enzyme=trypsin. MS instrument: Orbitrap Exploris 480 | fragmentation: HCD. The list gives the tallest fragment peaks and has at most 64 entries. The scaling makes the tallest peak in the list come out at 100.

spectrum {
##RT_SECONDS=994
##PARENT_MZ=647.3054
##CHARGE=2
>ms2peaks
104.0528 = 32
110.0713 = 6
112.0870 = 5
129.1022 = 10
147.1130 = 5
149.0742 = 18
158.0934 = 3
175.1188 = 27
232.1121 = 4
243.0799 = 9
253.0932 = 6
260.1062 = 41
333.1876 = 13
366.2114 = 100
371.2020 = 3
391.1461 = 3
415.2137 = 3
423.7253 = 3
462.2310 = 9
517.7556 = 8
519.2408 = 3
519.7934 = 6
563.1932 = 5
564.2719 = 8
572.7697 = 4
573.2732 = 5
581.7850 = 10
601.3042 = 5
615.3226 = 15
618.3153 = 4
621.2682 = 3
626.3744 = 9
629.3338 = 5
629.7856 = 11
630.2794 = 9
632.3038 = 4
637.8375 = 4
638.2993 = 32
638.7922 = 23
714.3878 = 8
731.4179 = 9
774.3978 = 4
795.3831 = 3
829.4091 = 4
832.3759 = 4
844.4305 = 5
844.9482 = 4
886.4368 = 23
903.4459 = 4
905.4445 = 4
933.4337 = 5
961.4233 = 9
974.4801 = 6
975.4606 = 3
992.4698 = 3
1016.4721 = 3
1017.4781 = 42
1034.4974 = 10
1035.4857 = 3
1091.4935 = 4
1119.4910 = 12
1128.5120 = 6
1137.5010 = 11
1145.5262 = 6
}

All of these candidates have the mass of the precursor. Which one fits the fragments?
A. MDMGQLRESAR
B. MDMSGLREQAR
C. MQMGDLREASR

Result: C, MQMGDLREASR. How many b and y ions match? 10 for A, 3 for B and 15 for C.

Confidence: 99%
What each peak is: 104.0528 [M immonium]; 112.0870 [R-NH3 immonium]; 158.0934 [y1-NH3]; 175.1188 [y1]; 232.1121 [a2]; 243.0799 [b2-NH3]; 260.1062 [b2]; 333.1876 [y3]; 366.2114 [y6++]; 391.1461 [b3]; 415.2137 [y7-NH3++]; 423.7253 [y7++]; 462.2310 [y4]; 517.7556 [y9++]; 563.1932 [b5]; 573.2732 [y10-NH3++]; 581.7850 [y10++]; 601.3042 [y5-NH3]; 638.2993 [parent-H2O++]; 638.7922 [parent-NH3++]; 714.3878 [y6-NH3]; 731.4179 [y6]; 829.4091 [y7-NH3]; 832.3759 [b7]; 886.4368 [y8-NH3]; 933.4337 [a8]; 961.4233 [b8]; 1017.4781 [y9-NH3]; 1034.4974 [y9]; 1091.4935 [a10]; 1119.4910 [b10]; 1145.5262 [y10-NH3]